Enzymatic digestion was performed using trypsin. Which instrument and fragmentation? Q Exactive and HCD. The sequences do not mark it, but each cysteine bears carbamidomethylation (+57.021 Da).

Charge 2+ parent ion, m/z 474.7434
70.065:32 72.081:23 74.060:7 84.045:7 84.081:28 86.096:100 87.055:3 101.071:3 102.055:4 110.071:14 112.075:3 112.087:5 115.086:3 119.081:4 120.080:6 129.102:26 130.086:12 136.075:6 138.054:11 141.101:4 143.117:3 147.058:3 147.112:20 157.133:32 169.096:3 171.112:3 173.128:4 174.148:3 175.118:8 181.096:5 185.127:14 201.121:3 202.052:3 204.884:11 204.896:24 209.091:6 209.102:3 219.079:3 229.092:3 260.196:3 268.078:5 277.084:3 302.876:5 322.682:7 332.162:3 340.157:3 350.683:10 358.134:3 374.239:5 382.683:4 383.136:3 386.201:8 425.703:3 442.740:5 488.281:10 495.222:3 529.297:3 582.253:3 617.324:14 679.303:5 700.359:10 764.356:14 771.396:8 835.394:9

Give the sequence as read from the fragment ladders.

A neutral mass of 947.472 Da follows from the precursor at m/z 474.7434 with charge 2+.

The y ladder begins at 19.018 (water plus a proton) and is read from the C-terminus:
y1 147.112: +128.094 = K
y2 260.196: +113.084 = L/I
y3 374.239: +114.043 = N
y4 488.281: +114.042 = N
y5 617.324: +129.043 = E
y6 764.356: +147.032 = M(+15.99)
y7 835.394: +71.038 = A
End of the y ladder to MH+: 113.09 = L/I

b ladder as read from the N-terminus, with a proton (1.007) as the base:
b2 185.127: +184.120 = a gap (could be A + L/I, in either order)
b3 332.162: +147.035 = M(+15.99)

For the matched peptide, LAM(+15.99)ENNIK, the calculated mass is 947.475 Da. The ladders do not distinguish L from I.

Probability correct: 0.99
Fragment matches: 147.112 y1, 260.196 y2, 374.239 y3, 488.281 y4, 617.324 y5, 764.356 y6, 382.683 y6²⁺, 835.394 y7, 185.127 b2, 332.162 b3, 129.102 y1-H2O, 130.086 y1-NH3, 700.359 y6-CH4SO, 350.683 y6-CH4SO²⁺, 771.396 y7-CH4SO, 157.133 a2, 358.134 internal ENN, 84.045 imm E-H2O, 84.081 imm K-NH3, 86.096 imm L/I, 87.055 imm N, 102.055 imm E